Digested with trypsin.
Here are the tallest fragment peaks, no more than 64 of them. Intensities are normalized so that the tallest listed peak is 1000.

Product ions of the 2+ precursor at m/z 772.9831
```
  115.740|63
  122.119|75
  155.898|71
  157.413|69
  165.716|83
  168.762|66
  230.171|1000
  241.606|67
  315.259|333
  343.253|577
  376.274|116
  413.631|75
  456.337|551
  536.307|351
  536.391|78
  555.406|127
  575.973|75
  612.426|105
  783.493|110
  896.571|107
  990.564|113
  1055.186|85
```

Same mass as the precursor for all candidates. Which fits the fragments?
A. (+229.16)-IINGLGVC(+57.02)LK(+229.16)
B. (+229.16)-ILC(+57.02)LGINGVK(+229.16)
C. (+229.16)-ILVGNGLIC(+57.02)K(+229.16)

C fits best.

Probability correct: 0.99
Assignments: {"tag ion": 230.171, "b1": 343.253, "b2": 456.337, "y2": 536.307, "a1": 315.259, "b3": 555.406, "y1": 376.274, "y7": 990.564, "b6": 783.493, "b7": 896.571, "b4": 612.426}